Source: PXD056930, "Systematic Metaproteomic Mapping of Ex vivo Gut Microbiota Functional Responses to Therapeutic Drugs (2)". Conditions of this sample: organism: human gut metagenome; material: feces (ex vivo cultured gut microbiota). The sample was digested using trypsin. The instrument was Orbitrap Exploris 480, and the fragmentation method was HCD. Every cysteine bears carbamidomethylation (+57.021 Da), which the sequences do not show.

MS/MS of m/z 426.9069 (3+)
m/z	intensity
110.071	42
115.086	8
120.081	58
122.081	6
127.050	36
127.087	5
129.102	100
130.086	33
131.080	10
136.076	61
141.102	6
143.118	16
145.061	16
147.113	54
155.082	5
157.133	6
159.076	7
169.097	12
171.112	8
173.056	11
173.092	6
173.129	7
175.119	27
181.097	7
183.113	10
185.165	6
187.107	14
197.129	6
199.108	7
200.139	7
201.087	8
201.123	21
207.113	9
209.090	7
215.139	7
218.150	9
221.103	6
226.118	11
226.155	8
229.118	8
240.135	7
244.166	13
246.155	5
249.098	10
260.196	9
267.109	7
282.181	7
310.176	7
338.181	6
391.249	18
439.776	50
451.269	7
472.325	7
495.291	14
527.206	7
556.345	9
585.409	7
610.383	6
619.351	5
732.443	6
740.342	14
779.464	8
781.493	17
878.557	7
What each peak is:
* 147.11 = y1
* 260.20 = y2
* 556.35 = y6
* 781.49 = y8
* 391.25 = y8 2+
* 439.78 = y9 2+
* 173.06 = b2
* 129.10 = y1-H2O
* 130.09 = y1-NH3
* 495.29 = y10-H2O 2+
* 145.06 = a2
* 226.12 = GAP internal
* 240.14 = APA internal
* 282.18 = PAL internal
* 451.27 = PPKGA internal
Candidates, best first:
#1 GDVEPPKGAPALK 99%
PTMs: none | Chemical formula: C57H95N15O18 | Intensity explained: 38% | Bond coverage: 6 of 12 | Observed mass: 1277.699 Da | Order not shown by the fragments: G1-D2, V3-E4, P6-K7, G8-A11